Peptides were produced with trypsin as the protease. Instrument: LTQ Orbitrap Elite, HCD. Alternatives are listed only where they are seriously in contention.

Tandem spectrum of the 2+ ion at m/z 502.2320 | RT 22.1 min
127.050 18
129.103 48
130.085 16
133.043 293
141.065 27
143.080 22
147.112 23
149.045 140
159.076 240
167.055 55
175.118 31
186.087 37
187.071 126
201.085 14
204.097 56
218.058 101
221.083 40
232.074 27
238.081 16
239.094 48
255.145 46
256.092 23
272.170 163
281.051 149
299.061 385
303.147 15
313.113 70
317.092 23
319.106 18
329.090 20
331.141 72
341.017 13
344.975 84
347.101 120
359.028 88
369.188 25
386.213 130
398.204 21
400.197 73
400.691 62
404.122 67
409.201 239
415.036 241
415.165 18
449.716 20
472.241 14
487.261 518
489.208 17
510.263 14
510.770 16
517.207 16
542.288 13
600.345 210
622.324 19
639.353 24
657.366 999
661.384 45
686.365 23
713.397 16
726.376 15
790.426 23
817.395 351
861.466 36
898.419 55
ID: DAC[+57.0215]GLTNPR [very strong]
Formula: C39H66N14O15S
Calculated monoisotopic mass: 1002.4553 Da
Matched intensity: 67%
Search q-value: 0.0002
Order not fixed by the main ion series: D1-A2
What each peak is: 133.043 imm(C(cam)) | 159.076 a2 | 175.118 y1 | 187.071 b2 | 218.058 C[+57.0215]G internal | 232.074 AC[+57.0215] internal | 255.145 y2-NH3 | 272.170 y2 | 319.106 a3 | 329.090 b3-H2O | 331.141 C[+57.0215]GL internal | 347.101 b3 | 369.188 y3-NH3 | 386.213 y3 | 400.197 y7-H2O++ | 400.691 y7-NH3++ | 404.122 b4 | 409.201 y7++ | 487.261 y4 | 489.208 a5 | 517.207 b5 | 600.345 y5 | 639.353 y6-H2O | 657.366 y6 | 817.395 y7